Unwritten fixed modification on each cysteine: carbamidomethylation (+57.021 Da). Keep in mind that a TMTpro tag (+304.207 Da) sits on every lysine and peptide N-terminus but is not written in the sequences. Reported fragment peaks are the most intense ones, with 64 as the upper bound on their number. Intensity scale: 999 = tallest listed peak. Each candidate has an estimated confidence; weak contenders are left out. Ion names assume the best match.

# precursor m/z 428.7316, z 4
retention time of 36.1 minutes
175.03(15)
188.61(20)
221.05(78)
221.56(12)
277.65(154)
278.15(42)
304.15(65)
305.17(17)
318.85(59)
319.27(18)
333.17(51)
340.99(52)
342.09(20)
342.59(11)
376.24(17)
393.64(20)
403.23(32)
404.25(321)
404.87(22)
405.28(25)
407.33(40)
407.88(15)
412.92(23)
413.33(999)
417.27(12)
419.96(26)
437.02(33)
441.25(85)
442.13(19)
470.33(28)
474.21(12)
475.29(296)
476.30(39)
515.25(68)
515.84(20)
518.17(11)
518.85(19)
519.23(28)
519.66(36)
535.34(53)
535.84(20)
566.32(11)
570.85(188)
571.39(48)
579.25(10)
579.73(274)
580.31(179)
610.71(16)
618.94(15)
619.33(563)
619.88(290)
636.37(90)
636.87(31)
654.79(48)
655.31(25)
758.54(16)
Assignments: y2 304.15; y3 441.25; y4++ 277.65; y8++ 535.34; y10++ 619.33; y10+++ 413.33; y11++ 654.79; b1 404.25; b2 475.29; b7++ 515.25; b8++ 579.73; b9++ 636.37; y9++ or b8-H2O++ 570.85; y3 isotope 442.13; b2 isotope 476.30
Sequence: VAPADRDEIHER
ID confidence: almost certain
Modifications: only the fixed ones; Formula: C66[13C]7H119N21[15N]2O24; Monoisotopic mass: 1710.8974 Da; Mass error: -0.1 ppm; Matched intensity: 69%; Cleavages seen: 7 of 11; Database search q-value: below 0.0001; Species: Streptomyces formicae; Order taken from the database: P3-A4, D5-D7, E11-R12

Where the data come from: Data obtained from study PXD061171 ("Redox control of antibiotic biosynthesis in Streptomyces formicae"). The specimen is from Streptomyces formicae. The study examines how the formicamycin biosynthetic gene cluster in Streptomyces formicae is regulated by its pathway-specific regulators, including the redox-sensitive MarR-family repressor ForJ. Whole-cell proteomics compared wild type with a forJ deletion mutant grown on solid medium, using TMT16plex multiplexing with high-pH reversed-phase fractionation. The sample: material: whole-cell biomass; medium: SFM agar; time: 5 days growth. The proteins were cleaved with trypsin. Spectra from Orbitrap Eclipse, fragmentation method CID. Fragments were measured at unit resolution, so match them within 0.5 m/z.